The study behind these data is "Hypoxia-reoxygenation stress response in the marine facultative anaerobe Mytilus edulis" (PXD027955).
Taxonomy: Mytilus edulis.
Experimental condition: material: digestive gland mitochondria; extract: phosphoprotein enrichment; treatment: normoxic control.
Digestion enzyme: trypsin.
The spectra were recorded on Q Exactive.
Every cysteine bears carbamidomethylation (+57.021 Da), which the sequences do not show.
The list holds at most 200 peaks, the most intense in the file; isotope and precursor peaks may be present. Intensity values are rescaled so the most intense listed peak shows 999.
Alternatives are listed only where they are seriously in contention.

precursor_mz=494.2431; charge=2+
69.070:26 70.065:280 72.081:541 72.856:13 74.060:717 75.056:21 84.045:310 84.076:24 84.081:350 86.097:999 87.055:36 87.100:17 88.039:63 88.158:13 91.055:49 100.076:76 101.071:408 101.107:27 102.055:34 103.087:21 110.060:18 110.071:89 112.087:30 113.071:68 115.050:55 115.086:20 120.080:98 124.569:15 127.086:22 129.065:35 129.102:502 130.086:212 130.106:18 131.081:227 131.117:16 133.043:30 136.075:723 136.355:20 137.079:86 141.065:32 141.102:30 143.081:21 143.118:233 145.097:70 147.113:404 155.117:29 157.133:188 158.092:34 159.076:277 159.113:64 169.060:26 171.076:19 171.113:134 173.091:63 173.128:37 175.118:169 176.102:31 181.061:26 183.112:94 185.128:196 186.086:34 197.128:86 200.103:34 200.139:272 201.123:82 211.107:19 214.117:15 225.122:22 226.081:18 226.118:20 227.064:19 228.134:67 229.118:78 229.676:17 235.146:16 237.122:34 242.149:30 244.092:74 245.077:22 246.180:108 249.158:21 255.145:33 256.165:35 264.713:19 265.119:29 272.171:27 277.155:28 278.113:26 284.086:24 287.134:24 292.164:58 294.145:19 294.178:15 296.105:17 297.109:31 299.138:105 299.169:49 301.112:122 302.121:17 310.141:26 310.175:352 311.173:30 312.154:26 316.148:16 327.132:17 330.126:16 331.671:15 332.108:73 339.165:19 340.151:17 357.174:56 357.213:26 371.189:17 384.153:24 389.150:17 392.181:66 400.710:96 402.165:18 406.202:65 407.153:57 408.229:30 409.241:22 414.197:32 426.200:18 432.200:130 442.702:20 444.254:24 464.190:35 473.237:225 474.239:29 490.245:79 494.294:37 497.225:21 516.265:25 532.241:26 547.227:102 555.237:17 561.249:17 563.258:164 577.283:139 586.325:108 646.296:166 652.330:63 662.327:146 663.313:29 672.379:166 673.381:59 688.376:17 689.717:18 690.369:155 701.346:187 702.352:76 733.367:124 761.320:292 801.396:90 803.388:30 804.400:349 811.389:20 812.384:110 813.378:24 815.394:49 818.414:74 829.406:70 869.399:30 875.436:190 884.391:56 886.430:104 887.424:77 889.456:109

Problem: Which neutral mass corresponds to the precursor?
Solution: Multiplying (m/z − 1.00728) by 2 gives a neutral mass of 986.472 Da.

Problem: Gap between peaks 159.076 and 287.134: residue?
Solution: The step is 128.058; glutamine (Q) has residue mass 128.059 and matches it.

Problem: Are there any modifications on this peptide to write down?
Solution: No, none to report.

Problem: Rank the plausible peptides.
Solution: TGQDLYYK (confidence 99%)

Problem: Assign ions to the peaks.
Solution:
a1 74.060
imm Q-NH3 84.045
imm K-NH3 84.081
imm L/I 86.097
imm L/I 13C 87.100
imm D 88.039
imm Q 101.071
imm K 101.107
y1-H2O 129.102
y1-NH3 130.086
y1-H2O 13C 130.106
a2 131.081
imm Y 136.075
imm Y 13C 137.079
b2-H2O 141.065
y1 147.113
b2 159.076
b3 287.134
y2-H2O 292.164
GQD internal 301.112
y2 310.175
QDL internal 357.174
b4-H2O 384.153
DLY internal 392.181
b4 402.165
y6-H2O++ 406.202
GQDL internal 414.197
y3 473.237
y3 13C 474.239
y4 586.325
y5 701.346
y5 13C 702.352
y6-H2O 811.389
y6-NH3 812.384
y6 829.406
y7-NH3 869.399
y7 886.430

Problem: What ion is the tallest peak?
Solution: The m/z 86.097 peak is imm L/I, meaning the immonium ion of leucine or isoleucine.